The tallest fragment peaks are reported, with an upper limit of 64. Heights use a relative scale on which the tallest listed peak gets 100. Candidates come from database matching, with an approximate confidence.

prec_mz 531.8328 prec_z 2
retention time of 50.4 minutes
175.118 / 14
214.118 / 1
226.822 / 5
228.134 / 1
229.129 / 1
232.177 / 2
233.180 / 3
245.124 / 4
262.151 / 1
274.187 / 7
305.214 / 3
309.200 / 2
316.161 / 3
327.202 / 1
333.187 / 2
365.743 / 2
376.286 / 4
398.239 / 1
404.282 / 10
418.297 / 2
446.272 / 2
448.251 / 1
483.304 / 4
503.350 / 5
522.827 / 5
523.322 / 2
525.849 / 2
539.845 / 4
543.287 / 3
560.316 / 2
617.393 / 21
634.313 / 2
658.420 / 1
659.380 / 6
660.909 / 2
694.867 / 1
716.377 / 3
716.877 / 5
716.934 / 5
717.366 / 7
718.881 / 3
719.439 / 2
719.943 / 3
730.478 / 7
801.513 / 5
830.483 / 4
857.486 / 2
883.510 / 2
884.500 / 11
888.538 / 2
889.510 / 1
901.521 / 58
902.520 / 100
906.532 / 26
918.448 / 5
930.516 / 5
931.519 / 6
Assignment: [TMTpro]-VVNLASR - very high, 99%
PTMs: a TMTpro tag on the N-terminus
Chemical formula: C40[13C]7H84N12[15N]2O13
Backbone bonds with an ion: 6 of 6
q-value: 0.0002
Observed mass: 1061.651 Da
Order not fixed by the main ion series: none
Ions assigned:
m/z 175.118: y1
m/z 262.151: y2
m/z 333.187: y3
m/z 446.272: y4
m/z 560.316: y5
m/z 659.380: y6
m/z 404.282: b1
m/z 503.350: b2
m/z 617.393: b3
m/z 730.478: b4
m/z 801.513: b5
m/z 888.538: b6
m/z 245.124: y2-17
m/z 316.161: y3-17
m/z 543.287: y5-17
m/z 376.286: a1
m/z 522.827: precursor-18^2+
m/z 523.322: precursor-17^2+
m/z 327.202: int. VNL
m/z 398.239: int. VNLA
m/z 305.214: tag ion

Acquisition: Peptides were produced with trypsin as the protease. Mass spectrometer used: Orbitrap Fusion Lumos.